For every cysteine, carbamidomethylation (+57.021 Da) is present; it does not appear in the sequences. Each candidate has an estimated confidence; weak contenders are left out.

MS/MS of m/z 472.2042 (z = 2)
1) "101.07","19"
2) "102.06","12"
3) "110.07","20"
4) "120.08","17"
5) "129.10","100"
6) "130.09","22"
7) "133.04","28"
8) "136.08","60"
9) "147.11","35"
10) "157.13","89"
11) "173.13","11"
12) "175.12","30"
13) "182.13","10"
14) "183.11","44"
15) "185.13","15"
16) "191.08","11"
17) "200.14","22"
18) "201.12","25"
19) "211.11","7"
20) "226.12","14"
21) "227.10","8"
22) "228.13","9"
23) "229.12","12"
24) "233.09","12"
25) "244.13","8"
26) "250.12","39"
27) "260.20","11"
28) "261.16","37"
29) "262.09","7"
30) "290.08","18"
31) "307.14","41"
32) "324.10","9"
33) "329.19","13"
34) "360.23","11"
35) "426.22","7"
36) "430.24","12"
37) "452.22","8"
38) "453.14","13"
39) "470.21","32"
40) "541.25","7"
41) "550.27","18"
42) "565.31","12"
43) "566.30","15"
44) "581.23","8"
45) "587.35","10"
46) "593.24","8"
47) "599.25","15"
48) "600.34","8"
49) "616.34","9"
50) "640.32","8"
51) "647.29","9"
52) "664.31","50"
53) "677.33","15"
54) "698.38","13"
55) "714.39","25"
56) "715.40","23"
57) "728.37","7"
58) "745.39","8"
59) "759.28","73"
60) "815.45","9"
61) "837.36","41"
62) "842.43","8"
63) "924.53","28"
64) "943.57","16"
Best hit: ALCEYCK (very high, 99%)
Mods: only the fixed ones
Molecular formula: C39H62N10O13S2
Share of listed intensity explained: 40%
Bonds covered: 5 of 6
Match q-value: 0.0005
Protein match: 9,11-endoperoxide prostaglandin H2 reductase (Q9GV41)
Protein positions: 172-178
Precursor neutral mass: 942.394 Da
Peak annotations:
y1-H2O: 129.10
a2: 157.13
y5: 759.28
immonium Y: 136.08
y2: 307.14
y1: 147.11
y3: 470.21
immonium C(cam): 133.04
y1-NH3: 130.09
y4: 599.25
b2: 185.13
int(CEY): 453.14
immonium E: 102.06
y4-H2O: 581.23

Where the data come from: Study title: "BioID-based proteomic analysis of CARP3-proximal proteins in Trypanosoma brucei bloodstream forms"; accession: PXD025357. Organism of origin: Trypanosoma brucei. Experimental condition: material: cells; time: bloodstream form. Digestion was done with trypsin. Acquisition instrument: Q Exactive. Charge deconvolution was applied to those fragments whose charge was readable.